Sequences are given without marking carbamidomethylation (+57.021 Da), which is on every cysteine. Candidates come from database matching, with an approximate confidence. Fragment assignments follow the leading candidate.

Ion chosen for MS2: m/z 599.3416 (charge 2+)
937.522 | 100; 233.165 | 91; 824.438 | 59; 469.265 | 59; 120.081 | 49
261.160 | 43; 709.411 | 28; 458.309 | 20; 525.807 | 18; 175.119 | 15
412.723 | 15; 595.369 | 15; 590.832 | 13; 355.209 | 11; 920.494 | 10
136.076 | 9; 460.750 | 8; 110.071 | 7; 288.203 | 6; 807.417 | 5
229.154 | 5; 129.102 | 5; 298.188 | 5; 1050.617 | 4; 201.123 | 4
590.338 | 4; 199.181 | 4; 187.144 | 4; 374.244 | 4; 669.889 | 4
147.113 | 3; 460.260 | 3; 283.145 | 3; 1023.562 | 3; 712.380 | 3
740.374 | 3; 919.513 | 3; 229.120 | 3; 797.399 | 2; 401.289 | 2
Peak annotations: 175.119 = y1, 288.203 = y2, 401.289 = y3, 458.309 = y4, 595.369 = y5, 298.188 = y5^2, 709.411 = y6, 355.209 = y6^2, 824.438 = y7, 412.723 = y7^2, 937.522 = y8, 469.265 = y8^2, 525.807 = y9^2, 261.160 = b2, 374.244 = b3, 740.374 = b6, 797.399 = b7, 1023.562 = b9, 807.417 = y7-17, 919.513 = y8-18, 920.494 = y8-17, 460.260 = y8-18^2, 460.750 = y8-17^2, 233.165 = a2, 712.380 = a6, 590.338 = prec-18^2, 590.832 = prec-17^2, 201.123 = internal ID-28, 229.120 = internal ID, 110.071 = immonium H, 120.081 = immonium F
Best hit: FIIDNHGILR
Confidence: 99%
Also possible: none
PTMs: none; Calculated mass: 1196.6666 Da; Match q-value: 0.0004; Peptide ends: one end was not made by the enzyme; Order not fixed by the main ion series: none

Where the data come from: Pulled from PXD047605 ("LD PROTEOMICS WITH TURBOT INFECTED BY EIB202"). Sample: Scophthalmus maximus. Sample conditions: material: liver lipid droplets; time: 48 hours post-injection; treatment: PBS injection (control). The digesting enzyme was trypsin. Which instrument and fragmentation? Q Exactive HF and HCD.